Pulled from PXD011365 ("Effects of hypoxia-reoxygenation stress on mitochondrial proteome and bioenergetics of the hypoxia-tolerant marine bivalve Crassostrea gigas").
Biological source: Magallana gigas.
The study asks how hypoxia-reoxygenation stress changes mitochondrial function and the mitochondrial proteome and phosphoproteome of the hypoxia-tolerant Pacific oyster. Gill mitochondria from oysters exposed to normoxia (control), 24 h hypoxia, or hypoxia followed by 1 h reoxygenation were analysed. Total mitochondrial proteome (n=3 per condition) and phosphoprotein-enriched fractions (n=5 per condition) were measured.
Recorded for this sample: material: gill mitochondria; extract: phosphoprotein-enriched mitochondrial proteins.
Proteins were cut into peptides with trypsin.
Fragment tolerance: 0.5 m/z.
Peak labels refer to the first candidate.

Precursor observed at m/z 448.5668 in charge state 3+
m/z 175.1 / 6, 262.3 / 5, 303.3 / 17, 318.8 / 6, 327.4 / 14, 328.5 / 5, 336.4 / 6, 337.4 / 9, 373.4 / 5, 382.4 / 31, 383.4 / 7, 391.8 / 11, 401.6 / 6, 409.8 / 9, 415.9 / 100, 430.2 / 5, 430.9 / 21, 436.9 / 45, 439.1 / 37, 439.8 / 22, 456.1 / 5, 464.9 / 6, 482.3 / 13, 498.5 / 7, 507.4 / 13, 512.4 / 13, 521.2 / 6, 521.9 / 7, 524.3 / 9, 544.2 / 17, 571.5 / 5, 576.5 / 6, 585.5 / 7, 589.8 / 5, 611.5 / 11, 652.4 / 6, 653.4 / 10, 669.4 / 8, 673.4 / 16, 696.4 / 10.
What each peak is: 175.1 y1, 303.3 y2, 415.9 y3, 544.2 y4, 673.4 y5, 337.4 y5(2+), 401.6 y6(2+), 336.4 b6(2+), 464.9 b8(2+), 521.2 b9(2+), 585.5 b10(2+), 524.3 b5-H2O, 653.4 b6-H2O, 327.4 b6-H2O(2+), 391.8 b7-H2O(2+), 512.4 b9-H2O(2+)
Possible identities:
  EKGNLEEQIQR [0.99]
Mods: none
Mass error: -4.1 ppm
Intensity explained: 46%
Cleavages seen: 6 of 10
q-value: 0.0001